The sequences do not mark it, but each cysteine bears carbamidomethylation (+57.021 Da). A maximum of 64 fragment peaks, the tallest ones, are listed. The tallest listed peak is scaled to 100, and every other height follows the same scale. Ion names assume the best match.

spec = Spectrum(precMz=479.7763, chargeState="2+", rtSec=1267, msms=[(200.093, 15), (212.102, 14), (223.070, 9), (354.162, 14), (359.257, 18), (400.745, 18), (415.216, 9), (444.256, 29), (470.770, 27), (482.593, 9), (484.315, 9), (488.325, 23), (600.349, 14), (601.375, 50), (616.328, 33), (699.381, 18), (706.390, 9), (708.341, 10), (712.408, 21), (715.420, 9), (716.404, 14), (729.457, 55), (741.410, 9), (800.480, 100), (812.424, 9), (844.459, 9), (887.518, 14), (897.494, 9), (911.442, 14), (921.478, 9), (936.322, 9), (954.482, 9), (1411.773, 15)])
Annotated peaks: 359.257: y3 +VIK, 488.325: y4 +E, 601.375: y5 +L, 729.457: y6 +Q, 800.480: y7 +A, 400.745: y7^2, 887.518: y8 +S, 444.256: y8^2, 699.381: b7, 812.424: b8 +I, 712.408: y6-17, 212.102: b3-18, 470.770: precursor-18^2
Putative IDs:
  ASAQLEVIK, very high, 99%
Modifications: none
Chemical formula: C42H75N11O14
Mass error: -11.9 ppm
Share of listed intensity explained: 62%
Cleavages seen: 8 of 8
Observed mass: 957.538 Da
Order taken from the database: none

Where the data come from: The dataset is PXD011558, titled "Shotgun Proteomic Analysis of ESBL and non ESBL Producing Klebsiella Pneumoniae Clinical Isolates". The specimen is from Klebsiella pneumoniae subsp. pneumoniae KP5-1. Shotgun proteomics of clinical Klebsiella pneumoniae isolates, comparing isolates that produce extended-spectrum beta-lactamase (ESBL) with non-producers. The proteins were cleaved with trypsin. The instrument used was TripleTOF 5600.